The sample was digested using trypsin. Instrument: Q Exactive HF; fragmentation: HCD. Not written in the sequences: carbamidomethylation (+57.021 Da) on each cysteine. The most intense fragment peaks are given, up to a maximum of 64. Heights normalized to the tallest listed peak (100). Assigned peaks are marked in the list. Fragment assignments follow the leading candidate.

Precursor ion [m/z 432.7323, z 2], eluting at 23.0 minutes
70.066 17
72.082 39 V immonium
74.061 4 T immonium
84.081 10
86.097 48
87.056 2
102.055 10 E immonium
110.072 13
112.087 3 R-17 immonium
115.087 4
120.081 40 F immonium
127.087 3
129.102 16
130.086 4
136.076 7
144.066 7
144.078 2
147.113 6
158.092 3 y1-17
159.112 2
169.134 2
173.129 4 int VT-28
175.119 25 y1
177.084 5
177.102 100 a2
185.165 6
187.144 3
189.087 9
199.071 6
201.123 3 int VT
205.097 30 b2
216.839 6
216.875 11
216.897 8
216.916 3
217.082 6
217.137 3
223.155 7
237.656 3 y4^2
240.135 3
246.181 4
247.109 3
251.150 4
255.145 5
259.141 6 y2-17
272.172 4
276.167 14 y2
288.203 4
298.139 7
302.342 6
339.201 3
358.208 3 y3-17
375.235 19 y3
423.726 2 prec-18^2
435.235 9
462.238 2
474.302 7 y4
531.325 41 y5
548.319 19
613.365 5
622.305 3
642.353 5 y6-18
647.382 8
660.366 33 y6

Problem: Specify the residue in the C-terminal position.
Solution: R, arginine.

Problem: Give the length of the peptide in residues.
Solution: Residue count: 8.

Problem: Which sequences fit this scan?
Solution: GFEGVVTR [0.99]

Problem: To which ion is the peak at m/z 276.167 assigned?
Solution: m/z 276.167: y2, the last 2 residues (TR), charge 1+.

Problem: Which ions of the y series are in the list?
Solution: y1, y2, y3, y4, y5 and y6.

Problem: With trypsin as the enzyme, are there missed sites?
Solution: Zero.